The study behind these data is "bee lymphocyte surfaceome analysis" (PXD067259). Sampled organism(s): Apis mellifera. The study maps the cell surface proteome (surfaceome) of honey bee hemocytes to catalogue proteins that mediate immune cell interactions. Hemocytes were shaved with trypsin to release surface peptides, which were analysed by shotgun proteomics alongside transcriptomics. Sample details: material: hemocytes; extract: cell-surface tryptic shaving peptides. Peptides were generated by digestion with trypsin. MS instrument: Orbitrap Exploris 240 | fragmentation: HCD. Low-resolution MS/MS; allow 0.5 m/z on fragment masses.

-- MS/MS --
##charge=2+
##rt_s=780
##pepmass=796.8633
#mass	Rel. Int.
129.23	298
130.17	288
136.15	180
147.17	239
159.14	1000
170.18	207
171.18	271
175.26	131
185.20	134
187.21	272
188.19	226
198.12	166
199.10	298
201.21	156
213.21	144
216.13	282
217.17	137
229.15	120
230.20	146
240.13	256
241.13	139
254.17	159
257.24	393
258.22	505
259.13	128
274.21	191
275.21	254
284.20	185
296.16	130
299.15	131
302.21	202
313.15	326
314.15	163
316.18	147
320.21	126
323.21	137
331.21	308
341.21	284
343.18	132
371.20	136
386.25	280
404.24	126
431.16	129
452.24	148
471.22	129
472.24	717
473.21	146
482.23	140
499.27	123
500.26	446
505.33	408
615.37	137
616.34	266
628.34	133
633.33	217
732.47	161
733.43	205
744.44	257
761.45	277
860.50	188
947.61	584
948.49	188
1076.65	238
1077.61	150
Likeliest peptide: QSDWESVQQTEQK
Match confidence: 0.99
Other candidates: none
Mods: none
Formula: C66H101N19O27
Theoretical neutral mass: 1591.7114 Da
Precursor mass error: +0.4 ppm
Share of listed intensity explained: 54%
Cleavages seen: 11 of 12
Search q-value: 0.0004
Specificity: one end was not made by the enzyme
Residues whose order the peaks leave open: Q1-S2
Marked peaks: {"147.17": "y1+", "275.21": "y2+", "404.24": "y3+", "505.33": "y4+", "633.33": "y5+", "761.45": "y6+", "860.50": "y7+", "947.61": "y8+", "1076.65": "y9+", "216.13": "b2+", "331.21": "b3+", "733.43": "b6+", "257.24": "y2-H2O+", "258.22": "y2-NH3+", "386.25": "y3-H2O+", "615.37": "y5-H2O+", "616.34": "y5-NH3+", "744.44": "y6-NH3+", "198.12": "b2-H2O+", "199.10": "b2-NH3+", "313.15": "b3-H2O+", "499.27": "b4-H2O+", "500.26": "b4-NH3+", "628.34": "b5-H2O+", "159.14": "W immonium", "948.49": "y8+ 13C", "1077.61": "y9+ 13C"}